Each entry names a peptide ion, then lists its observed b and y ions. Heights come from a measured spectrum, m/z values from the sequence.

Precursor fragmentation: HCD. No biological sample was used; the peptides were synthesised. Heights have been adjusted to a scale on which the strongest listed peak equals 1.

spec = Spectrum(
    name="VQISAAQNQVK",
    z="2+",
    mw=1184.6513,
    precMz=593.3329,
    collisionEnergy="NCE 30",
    msms=[(147.11, 0.139, "y1"), (228.13, 1.000, "b2"), (341.22, 0.102, "b3"), (488.28, 0.060, "y4"), (616.34, 0.073, "y5"), (687.38, 0.195, "y6"), (758.42, 0.219, "y7"), (845.45, 0.717, "y8"), (958.53, 0.846, "y9")]
)

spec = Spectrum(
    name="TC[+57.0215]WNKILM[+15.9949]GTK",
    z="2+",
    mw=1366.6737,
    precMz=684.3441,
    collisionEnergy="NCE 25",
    msms=[(147.11, 0.200, "y1"), (248.16, 0.073, "y2"), (262.09, 1.000, "b2"), (305.18, 0.306, "y3"), (448.16, 0.129, "b3"), (452.22, 0.213, "y4"), (553.80, 0.649, "y9²⁺"), (560.77, 0.049, "b9²⁺"), (562.21, 0.105, "b4"), (565.30, 0.416, "y5"), (611.29, 0.039, "b10²⁺"), (633.82, 0.466, "y10²⁺"), (678.39, 0.417, "y6"), (690.30, 0.113, "b5"), (803.39, 0.225, "b6"), (806.48, 0.237, "y7"), (916.47, 0.115, "b7"), (920.52, 0.355, "y8"), (1063.51, 0.090, "b8"), (1106.60, 0.609, "y9"), (1221.58, 0.074, "b10")]
)

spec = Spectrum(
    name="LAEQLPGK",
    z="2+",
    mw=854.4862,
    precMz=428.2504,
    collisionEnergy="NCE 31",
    msms=[(147.11, 0.069, "y1"), (185.13, 0.307, "b2"), (204.13, 0.071, "y2"), (301.19, 1.000, "y3"), (314.17, 0.021, "b3"), (371.71, 0.008, "y7²⁺"), (414.27, 0.166, "y4"), (442.23, 0.066, "b4"), (542.33, 0.090, "y5"), (555.31, 0.009, "b5"), (671.37, 0.442, "y6"), (742.41, 0.479, "y7")]
)

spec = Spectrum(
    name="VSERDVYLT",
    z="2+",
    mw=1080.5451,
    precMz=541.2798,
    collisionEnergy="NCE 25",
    msms=[(120.07, 0.272, "y1"), (187.11, 0.014, "b2"), (233.15, 0.182, "y2"), (343.68, 0.019, "b6²⁺"), (396.21, 0.014, "y3"), (425.21, 0.100, "b7²⁺"), (472.25, 0.010, "b4"), (481.75, 0.077, "b8²⁺"), (587.28, 0.029, "b5"), (686.35, 0.204, "b6"), (766.41, 0.008, "y6"), (849.41, 1.000, "b7"), (895.45, 0.030, "y7"), (962.49, 0.478, "b8"), (982.48, 0.047, "y8")]
)

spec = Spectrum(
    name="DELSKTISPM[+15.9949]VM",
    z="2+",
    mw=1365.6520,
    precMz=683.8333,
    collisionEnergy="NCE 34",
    msms=[(150.06, 0.253, "y1"), (245.08, 1.000, "b2"), (249.13, 0.332, "y2"), (358.16, 0.358, "b3"), (396.16, 0.139, "y3"), (437.73, 0.066, "b8²⁺"), (445.19, 0.243, "b4"), (486.26, 0.250, "b9²⁺"), (493.21, 0.941, "y4"), (559.77, 0.034, "b10²⁺"), (573.29, 0.113, "b5"), (580.25, 0.279, "y5"), (674.34, 0.278, "b6"), (787.42, 0.145, "b7"), (874.45, 0.504, "b8"), (922.47, 0.072, "y8"), (1009.51, 0.150, "y9"), (1118.54, 0.130, "b10"), (1122.59, 0.065, "y10")]
)

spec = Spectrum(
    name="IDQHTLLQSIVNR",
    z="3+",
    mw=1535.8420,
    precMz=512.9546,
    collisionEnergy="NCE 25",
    msms=[(175.12, 0.032, "y1"), (194.62, 0.009, "y3²⁺"), (229.12, 0.050, "b2"), (251.16, 0.031, "y4²⁺"), (289.16, 0.119, "y2"), (294.68, 0.029, "y5²⁺"), (298.15, 0.012, "b5²⁺"), (354.69, 0.055, "b6²⁺"), (357.18, 0.007, "b3"), (358.71, 0.070, "y6²⁺"), (388.23, 0.703, "y3"), (411.23, 0.077, "b7²⁺"), (415.25, 0.027, "y7²⁺"), (475.26, 0.132, "b8²⁺"), (494.24, 0.023, "b4"), (501.31, 0.255, "y4"), (518.77, 0.086, "b9²⁺"), (575.32, 0.009, "b10²⁺"), (588.35, 1.000, "y5"), (590.84, 0.030, "y10²⁺"), (595.28, 0.116, "b5"), (654.87, 0.030, "y11²⁺"), (708.37, 0.404, "b6"), (712.39, 0.162, "y12²⁺"), (716.40, 0.297, "y6"), (821.45, 0.276, "b7"), (829.49, 0.040, "y7"), (942.57, 0.008, "y8"), (949.51, 0.056, "b8"), (1036.54, 0.071, "b9"), (1043.62, 0.009, "y9"), (1149.63, 0.003, "b10")]
)